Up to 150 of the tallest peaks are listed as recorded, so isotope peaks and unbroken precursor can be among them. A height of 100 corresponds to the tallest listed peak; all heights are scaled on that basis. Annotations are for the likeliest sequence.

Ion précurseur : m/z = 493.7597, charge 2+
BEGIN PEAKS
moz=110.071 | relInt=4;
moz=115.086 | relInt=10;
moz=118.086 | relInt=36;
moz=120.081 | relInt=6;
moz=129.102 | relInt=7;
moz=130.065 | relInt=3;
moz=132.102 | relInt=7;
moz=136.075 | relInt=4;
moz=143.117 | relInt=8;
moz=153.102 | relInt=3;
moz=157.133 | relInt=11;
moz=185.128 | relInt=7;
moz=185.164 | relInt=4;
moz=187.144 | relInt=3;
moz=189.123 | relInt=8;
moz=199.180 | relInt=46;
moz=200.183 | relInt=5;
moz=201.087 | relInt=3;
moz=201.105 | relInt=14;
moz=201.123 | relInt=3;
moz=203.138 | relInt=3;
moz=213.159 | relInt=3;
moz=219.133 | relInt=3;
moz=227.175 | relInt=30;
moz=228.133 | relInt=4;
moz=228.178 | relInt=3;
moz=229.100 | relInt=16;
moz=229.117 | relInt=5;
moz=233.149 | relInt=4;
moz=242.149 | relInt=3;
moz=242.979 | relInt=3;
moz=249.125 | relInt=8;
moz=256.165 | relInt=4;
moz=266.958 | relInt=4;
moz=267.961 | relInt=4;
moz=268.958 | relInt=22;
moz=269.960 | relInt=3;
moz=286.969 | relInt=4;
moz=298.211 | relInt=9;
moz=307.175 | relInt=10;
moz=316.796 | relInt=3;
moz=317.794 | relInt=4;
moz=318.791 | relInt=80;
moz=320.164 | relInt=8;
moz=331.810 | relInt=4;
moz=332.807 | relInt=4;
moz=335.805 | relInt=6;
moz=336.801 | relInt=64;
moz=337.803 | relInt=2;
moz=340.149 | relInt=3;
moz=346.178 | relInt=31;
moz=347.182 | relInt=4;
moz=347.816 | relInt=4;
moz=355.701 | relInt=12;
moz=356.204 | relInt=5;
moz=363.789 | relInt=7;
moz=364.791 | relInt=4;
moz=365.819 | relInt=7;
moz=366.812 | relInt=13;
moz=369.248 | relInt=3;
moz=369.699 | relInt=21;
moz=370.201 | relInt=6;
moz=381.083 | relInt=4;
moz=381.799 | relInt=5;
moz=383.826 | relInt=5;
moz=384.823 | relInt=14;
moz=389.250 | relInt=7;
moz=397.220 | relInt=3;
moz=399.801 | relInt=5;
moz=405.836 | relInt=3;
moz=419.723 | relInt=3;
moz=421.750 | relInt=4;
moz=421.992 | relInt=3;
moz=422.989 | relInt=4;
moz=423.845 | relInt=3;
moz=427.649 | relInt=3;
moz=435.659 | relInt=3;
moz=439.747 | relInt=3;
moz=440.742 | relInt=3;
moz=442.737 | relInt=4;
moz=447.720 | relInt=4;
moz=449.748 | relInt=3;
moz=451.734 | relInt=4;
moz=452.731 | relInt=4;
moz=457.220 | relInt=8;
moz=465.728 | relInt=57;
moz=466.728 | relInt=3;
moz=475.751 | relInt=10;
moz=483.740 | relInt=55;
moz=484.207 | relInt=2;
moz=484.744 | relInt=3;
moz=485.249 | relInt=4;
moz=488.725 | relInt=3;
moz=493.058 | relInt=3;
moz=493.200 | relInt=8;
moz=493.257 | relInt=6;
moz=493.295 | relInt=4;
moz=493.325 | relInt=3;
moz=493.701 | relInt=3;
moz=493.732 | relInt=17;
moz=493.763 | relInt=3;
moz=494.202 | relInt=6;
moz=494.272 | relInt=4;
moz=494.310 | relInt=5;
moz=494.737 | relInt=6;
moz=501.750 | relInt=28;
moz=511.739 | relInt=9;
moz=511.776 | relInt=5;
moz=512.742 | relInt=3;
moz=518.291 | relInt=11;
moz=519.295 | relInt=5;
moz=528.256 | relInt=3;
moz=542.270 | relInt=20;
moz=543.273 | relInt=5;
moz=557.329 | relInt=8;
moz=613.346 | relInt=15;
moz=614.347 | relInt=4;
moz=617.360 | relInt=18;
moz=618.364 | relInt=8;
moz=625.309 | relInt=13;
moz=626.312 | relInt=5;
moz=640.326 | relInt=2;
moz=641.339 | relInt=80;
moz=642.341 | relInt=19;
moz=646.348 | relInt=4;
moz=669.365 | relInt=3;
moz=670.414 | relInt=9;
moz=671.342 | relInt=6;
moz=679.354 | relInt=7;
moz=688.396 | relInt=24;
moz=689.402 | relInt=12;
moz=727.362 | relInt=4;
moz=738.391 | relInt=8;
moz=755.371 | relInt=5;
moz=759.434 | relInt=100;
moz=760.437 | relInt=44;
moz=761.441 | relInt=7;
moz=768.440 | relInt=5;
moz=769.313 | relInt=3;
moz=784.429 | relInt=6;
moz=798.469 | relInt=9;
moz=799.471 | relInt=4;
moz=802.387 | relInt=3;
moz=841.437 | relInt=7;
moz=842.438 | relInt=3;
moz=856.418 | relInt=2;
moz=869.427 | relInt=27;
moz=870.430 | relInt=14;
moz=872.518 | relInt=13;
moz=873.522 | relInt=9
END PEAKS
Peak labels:
- 118.09: y1 +V
- 249.13: y2 +M
- 346.18: y3 +P
- 320.16: y6 2+ +HGV
- 802.39: y7 +Y
- 185.13: b2 +AI
- 485.25: b4 +YH
- 542.27: b5 +G
- 641.34: b6 +V
- 738.39: b7 +P
- 369.70: b7 2+
- 869.43: b8 +M
- 157.13: a2
- 613.35: a6
- 841.44: a8
- 457.22: YHGV internal
- 110.07: imm. H
- 136.08: imm. Y
- 347.18: y3 13C
- 370.20: b7 2+ 13C
- 543.27: b5 13C
- 614.35: a6 13C
- 642.34: b6 13C
- 842.44: a8 13C
- 870.43: b8 13C
Best candidate: AIYHGVPMV, probability 99%
Formula: C46H71N11O11S
Monoisotopic mass: 985.5055 Da
Explained intensity: 23%
Bonds covered: 7 of 8
Residues whose order the peaks leave open: A1-I2

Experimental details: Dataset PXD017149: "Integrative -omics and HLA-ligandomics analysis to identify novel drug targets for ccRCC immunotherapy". The specimen is from Homo sapiens. Conditions of this sample: material: tumor tissue; clinical group: clear cell renal cell carcinoma; extract: HLA class I peptides (W6/32 immunoprecipitation). There was no protease digestion in this experiment. Fragmentation: HCD; instrument: LTQ Orbitrap.